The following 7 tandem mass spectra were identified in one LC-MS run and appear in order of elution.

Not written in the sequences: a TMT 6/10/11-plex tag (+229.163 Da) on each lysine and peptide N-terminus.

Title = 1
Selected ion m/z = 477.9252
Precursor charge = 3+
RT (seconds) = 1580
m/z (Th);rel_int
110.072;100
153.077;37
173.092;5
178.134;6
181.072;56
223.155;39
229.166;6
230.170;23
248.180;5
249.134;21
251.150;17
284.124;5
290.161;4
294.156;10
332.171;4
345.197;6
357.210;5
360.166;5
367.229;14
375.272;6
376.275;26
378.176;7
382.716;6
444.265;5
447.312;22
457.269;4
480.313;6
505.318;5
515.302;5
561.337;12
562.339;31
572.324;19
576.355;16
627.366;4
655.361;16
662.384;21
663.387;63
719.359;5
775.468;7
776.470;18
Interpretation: DVAGM(+15.99)HEAK, confident
PTMs: oxidation on M5
Formula: C55[13C]8H104N14[15N]2O19S
Error: -3.9 ppm
Protein's organism: Equus caballus
Annotation: 110.07 = Imm-H | 230.17 = intact tag | 345.20 = b1 | 357.21 = y4^2 | 376.28 = y1 | 444.27 = b2 | 447.31 = y2 | 515.30 = b3 | 572.32 = b4 | 576.36 = y3 | 655.36 = b5-CH4SO | 719.36 = b5

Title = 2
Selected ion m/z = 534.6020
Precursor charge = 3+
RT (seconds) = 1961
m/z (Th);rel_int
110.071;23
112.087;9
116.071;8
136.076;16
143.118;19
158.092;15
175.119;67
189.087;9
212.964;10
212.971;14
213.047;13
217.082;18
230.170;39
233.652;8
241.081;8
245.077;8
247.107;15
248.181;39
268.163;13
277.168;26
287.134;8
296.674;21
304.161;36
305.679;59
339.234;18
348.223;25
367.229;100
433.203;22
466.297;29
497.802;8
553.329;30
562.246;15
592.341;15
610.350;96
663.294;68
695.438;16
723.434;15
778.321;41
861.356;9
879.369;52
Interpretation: HVSGITDTEEER, confident
PTMs: only the fixed ones
Formula: C63[13C]4H109N18[15N]O26
Error: -3.4 ppm
Protein's organism: Equus caballus
Annotation: 110.07 = Imm-H | 112.09 = Imm-R-NH3 | 158.09 = y1-NH3 | 175.12 = y1 | 189.09 = int TD-CO | 217.08 = int TD | 230.17 = intact tag | 233.65 = b2^2 | 268.16 = b3-H2O^2 | 277.17 = b3^2 | 287.13 = y2-NH3 | 296.67 = b4-H2O^2 | 304.16 = y2 | 305.68 = b4^2 | 339.23 = a1 | 367.23 = b1 | 433.20 = y3 | 466.30 = b2 | 553.33 = b3 | 562.25 = y4 | 592.34 = b4-H2O | 610.35 = b4 | 663.29 = y5 | 695.44 = a5 | 723.43 = b5 | 778.32 = y6 | 861.36 = y7-H2O | 879.37 = y7

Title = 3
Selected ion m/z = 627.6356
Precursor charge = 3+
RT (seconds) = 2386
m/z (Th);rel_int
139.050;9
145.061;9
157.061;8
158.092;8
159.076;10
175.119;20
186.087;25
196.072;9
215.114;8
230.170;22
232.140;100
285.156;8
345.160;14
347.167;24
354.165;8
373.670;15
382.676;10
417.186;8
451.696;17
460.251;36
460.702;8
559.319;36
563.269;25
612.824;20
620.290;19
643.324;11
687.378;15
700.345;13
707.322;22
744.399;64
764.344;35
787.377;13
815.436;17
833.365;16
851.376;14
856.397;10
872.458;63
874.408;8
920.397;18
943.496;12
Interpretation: M(+15.99)GEGSGSSAGAGQVLDGR, confident
PTMs: oxidation on M1
Formula: C71[13C]4H126N23[15N]O30S
Error: -2.5 ppm
Protein's organism: Equus caballus
Annotation: 145.06 = int GS | 158.09 = y1-NH3 | 159.08 = int SA | 175.12 = y1 | 186.09 = int GQ | 215.11 = y2-NH3 | 230.17 = intact tag | 232.14 = y2 | 285.16 = int GQV | 347.17 = y3 | 460.25 = y4 | 559.32 = y5 | 563.27 = b3 | 620.29 = b4 | 643.32 = b5-CH4SO | 687.38 = y6 | 700.35 = b6-CH4SO | 707.32 = b5 | 744.40 = y7 | 764.34 = b6 | 787.38 = b7-CH4SO | 815.44 = y8 | 833.37 = b7-H2O | 851.38 = b7 | 872.46 = y9 | 874.41 = b8-CH4SO | 920.40 = b8-H2O | 943.50 = y10

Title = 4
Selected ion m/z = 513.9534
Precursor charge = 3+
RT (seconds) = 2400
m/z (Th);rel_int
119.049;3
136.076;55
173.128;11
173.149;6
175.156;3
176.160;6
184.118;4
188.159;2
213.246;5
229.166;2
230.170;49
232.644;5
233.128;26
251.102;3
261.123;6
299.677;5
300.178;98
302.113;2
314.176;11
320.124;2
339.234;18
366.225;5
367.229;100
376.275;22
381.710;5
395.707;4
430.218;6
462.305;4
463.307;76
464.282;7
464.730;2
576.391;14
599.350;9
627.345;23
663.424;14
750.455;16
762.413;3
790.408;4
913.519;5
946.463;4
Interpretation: HPYYSSISK, confident
PTMs: only the fixed ones
Formula: C66[13C]8H112N14[15N]2O19
Error: -7.5 ppm
Protein's organism: Equus caballus
Annotation: 136.08 = Imm-Y | 184.12 = b1^2 | 230.17 = intact tag | 232.64 = b2^2 | 233.13 = int PY-CO | 251.10 = int YS | 261.12 = int PY | 314.18 = b3^2 | 339.23 = a1 | 367.23 = b1 | 376.28 = y1 | 395.71 = b4^2 | 430.22 = b5-H2O^2 | 463.31 = y2 | 464.28 = b2 | 576.39 = y3 | 599.35 = a3 | 627.35 = b3 | 663.42 = y4 | 750.46 = y5 | 762.41 = a4 | 790.41 = b4 | 913.52 = y6 | 946.46 = b6-H2O

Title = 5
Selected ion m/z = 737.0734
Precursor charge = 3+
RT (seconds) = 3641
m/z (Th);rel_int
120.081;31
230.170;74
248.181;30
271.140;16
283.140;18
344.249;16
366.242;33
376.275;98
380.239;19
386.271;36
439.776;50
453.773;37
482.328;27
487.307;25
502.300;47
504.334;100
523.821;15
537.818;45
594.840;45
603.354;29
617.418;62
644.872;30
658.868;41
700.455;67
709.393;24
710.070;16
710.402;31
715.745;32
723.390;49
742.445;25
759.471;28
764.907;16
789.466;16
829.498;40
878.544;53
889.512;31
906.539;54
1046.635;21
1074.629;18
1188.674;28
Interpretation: RIPYFPANQEM(+15.99)LQK, confident
PTMs: oxidation on M11
Formula: C95[13C]8H163N23[15N]2O26S
Error: -6.7 ppm
Protein's organism: Equus caballus
Annotation: 120.08 = Imm-F | 230.17 = intact tag | 283.14 = int PAN | 376.28 = y1 | 380.24 = b4^2 | 386.27 = b1 | 453.77 = b5^2 | 482.33 = b2-NH3 | 487.31 = y2-NH3 | 502.30 = b6^2 | 504.33 = y2 | 537.82 = b7^2 | 594.84 = b8^2 | 617.42 = y3 | 658.87 = b9^2 | 700.46 = y4-CH4SO | 715.75 = p-CH4SO^3 | 723.39 = b10^2 | 742.45 = b4-NH3 | 759.47 = b4 | 829.50 = y5-CH4SO | 878.54 = a5 | 889.51 = b5-NH3 | 906.54 = b5 | 1046.64 = a7 | 1074.63 = b7 | 1188.67 = b8

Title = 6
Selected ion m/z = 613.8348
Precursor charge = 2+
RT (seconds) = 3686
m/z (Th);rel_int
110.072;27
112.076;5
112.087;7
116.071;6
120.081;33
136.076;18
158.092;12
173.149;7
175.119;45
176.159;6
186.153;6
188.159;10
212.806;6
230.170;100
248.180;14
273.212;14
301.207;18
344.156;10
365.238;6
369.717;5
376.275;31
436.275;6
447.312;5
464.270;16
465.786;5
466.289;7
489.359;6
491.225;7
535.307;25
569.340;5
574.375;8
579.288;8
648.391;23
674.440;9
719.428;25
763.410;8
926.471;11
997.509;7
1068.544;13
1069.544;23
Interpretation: AYALAFGER, confident
PTMs: only the fixed ones
Formula: C54[13C]4H88N13[15N]O15
Error: -8.8 ppm
Protein's organism: Equus caballus
Annotation: 112.09 = Imm-R-NH3 | 120.08 = Imm-F | 136.08 = Imm-Y | 158.09 = y1-NH3 | 175.12 = y1 | 230.17 = intact tag | 273.21 = a1 | 301.21 = b1 | 344.16 = y3-NH3 | 436.28 = a2 | 464.27 = b2 | 491.23 = y4-NH3 | 535.31 = b3 | 579.29 = y5 | 648.39 = b4 | 719.43 = b5 | 763.41 = y7 | 926.47 = y8

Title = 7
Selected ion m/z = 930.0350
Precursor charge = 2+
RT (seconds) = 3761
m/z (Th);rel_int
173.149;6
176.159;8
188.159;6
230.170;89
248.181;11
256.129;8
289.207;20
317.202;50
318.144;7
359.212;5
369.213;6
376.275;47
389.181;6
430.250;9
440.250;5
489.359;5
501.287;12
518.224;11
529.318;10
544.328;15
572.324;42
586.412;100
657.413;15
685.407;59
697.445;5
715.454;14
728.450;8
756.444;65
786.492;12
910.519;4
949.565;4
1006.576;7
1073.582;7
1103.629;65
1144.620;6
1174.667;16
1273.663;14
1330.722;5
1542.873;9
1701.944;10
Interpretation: SPSALAPGYAEPLK, confident
PTMs: only the fixed ones
Formula: C80[13C]8H141N17[15N]2O24
Error: -2.8 ppm
Protein's organism: Equus caballus
Annotation: 230.17 = intact tag | 256.13 = int PSA | 289.21 = a1 | 317.20 = b1 | 318.14 = int PGY | 369.21 = int PSAL | 376.28 = y1 | 389.18 = int APGY | 440.25 = int PSALA | 489.36 = y2 | 501.29 = b3 | 518.22 = int PGYAE | 544.33 = a4 | 572.32 = b4 | 586.41 = y3 | 657.41 = a5 | 685.41 = b5 | 697.45 = y4-H2O | 715.45 = y4 | 728.45 = a6 | 756.44 = b6 | 786.49 = y5 | 910.52 = b8 | 1006.58 = y7 | 1073.58 = b9 | 1103.63 = y8 | 1144.62 = b10 | 1174.67 = y9 | 1273.66 = b11 | 1542.87 = y13

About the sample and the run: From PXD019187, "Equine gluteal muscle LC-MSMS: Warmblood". Source species: Equus caballus. Sample conditions: strain: Warmblood; material: gluteus medius muscle; mixed groups: myofibrillar myopathy and control horses in one TMT10 set; extract: RIPA buffer protein extract, tryptic peptides. Proteins were cut into peptides with trypsin. Instrument used: Q Exactive HF.